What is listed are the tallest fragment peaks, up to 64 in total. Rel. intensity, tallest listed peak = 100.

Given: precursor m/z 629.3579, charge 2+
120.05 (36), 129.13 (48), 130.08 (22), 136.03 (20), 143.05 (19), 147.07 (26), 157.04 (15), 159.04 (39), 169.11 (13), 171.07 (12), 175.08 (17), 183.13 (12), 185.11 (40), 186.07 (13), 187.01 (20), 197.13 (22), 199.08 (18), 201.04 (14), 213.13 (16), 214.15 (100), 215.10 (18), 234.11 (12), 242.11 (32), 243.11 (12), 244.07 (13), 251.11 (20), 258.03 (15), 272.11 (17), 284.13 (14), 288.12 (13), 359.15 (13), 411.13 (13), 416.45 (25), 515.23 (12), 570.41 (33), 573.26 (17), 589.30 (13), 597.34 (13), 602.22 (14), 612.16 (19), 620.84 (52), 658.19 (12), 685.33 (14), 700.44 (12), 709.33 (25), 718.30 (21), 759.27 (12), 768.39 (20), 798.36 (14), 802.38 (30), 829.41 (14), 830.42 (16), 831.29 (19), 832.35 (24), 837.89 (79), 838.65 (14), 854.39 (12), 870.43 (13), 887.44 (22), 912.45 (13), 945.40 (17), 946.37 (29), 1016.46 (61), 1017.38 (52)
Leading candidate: ALADE[Carbamidomethyl]QTLVLK - very low, 25%; else ALAD[Carbamidomethyl]EQTLVLK - very low, 15%; else [Carbamidomethyl]-ALADEQTLVLK - very low, 10%
The site of the modification is ambiguous.
Annotated peaks (top candidate):
129.13: y1-H2O
185.11: b2
242.11: y2-H2O
147.07: y1
887.44: y7
768.39: b7-H2O
573.26: y5
157.04: a2
685.33: b6
359.15: y3
870.43: y7-NH3

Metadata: The biological material was derived from Exaiptasia diaphana. Sample conditions: material: host tissue fraction (symbionts removed). Proteins were subjected to digestion with trypsin. MS2 spectra: HCD, acquired on Orbitrap Fusion Lumos. Fragments were measured at unit resolution, so match them within 0.5 m/z.